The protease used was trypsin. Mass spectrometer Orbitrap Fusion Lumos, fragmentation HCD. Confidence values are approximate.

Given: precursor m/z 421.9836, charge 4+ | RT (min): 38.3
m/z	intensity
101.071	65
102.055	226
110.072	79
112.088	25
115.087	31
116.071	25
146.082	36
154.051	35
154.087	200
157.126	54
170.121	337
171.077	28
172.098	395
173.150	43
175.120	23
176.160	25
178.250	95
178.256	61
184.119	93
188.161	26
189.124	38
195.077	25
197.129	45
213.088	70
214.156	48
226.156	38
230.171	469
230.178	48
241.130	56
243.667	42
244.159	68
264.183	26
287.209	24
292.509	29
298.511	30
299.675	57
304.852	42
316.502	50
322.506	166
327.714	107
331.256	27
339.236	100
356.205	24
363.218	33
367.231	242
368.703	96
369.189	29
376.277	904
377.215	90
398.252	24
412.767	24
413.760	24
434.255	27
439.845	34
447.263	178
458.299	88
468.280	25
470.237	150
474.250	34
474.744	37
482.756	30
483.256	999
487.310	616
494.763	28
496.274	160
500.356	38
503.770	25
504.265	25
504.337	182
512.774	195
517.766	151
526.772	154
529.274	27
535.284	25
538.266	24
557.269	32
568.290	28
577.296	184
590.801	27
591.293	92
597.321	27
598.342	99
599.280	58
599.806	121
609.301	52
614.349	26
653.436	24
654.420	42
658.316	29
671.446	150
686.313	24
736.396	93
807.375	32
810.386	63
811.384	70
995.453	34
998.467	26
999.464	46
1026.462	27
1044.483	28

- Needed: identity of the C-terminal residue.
  Lysine, symbol K.

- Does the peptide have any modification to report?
  Yes, specifically a TMT 6/10/11-plex tag on the N-terminus and a TMT 6/10/11-plex tag on K10.

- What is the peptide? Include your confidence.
  * (tmt)-HETRPDSEQK(tmt) [99%]

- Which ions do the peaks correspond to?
  b6^2+ 483.26
y1 376.28
y2-17 487.31
whole tag 230.17
b1 367.23
E immonium 102.06
y2 504.34
b6^3+ 322.51
b2 496.27
b7^2+ 526.77
b7-18^2+ 517.77
int TRPD 470.24
a1 339.24
b4-17^2+ 368.70
b1^2+ 184.12
b4-17 736.40
b8^2+ 591.29
b4^2+ 377.22
H immonium 110.07
int PD 213.09
y2-17^2+ 244.16
Q immonium 101.07
b6-17^2+ 474.74
b6-18^2+ 474.25
int RPD 369.19
b3 597.32
R-17 immonium 112.09
a2 468.28

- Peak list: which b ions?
  b1, b2, b3, b4, b6, b7 and b8.